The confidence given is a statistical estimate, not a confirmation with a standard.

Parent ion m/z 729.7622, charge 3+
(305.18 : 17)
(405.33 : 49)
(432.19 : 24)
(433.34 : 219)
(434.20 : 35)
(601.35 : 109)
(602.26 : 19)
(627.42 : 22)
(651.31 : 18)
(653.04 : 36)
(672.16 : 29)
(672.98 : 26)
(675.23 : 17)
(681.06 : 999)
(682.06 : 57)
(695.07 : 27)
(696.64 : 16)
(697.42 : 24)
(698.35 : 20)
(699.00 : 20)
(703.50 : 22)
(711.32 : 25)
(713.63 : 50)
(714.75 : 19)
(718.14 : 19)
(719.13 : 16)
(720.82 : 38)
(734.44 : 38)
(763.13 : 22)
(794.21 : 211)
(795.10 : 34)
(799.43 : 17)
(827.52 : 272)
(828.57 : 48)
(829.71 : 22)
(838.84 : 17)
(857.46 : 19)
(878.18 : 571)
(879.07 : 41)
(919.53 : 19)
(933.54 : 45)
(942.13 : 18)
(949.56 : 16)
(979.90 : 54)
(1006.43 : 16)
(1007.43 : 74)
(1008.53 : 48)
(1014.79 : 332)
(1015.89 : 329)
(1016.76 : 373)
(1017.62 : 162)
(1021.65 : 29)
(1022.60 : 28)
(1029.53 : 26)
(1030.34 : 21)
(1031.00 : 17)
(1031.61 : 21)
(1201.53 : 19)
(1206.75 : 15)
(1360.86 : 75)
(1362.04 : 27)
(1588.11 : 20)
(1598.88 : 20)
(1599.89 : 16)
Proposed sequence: (tmtpro)-QPAPEPPK(tmtpro)PYSLVR (firm, 99%)
Elemental formula: C89[13C]14H165N21[15N]4O26 | Mass error: -2.8 ppm | Intensity explained: 53% | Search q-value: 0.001 | Protein: Serine/arginine repetitive matrix protein 2 (SRRM2, Q9UQ35) | Protein positions: 162-175
Ions assigned: 734.44 [y6]; 1360.86 [y9]; 681.06 [y9^2]; 794.21 [y11^2]; 878.18 [y13^2]; 433.34 [b1]; 601.35 [b3]; 827.52 [b5]; 1021.65 [b7]; 405.33 [a1]; 434.20 [b1 isotope]; 602.26 [b3 isotope]; 828.57 [b5 isotope]; 1362.04 [y9 isotope]

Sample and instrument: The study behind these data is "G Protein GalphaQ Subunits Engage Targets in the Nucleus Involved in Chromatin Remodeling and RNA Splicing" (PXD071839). The specimen is from Homo sapiens. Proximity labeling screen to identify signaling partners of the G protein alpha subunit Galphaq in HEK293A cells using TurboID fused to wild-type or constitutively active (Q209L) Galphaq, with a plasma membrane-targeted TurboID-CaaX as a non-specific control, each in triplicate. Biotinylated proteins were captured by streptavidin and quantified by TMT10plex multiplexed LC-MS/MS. The sample: strain: HEK293A; material: cells; extract: streptavidin pulldown of biotinylated proteins; multiplexed conditions: Galphaq(Q209L)-TurboID, Galphaq(wild type)-TurboID, TurboID-CaaX control. Enzymatic digestion was performed using trypsin. Acquired on Orbitrap Fusion with CID. MS2 resolution: low (0.5 m/z tolerance).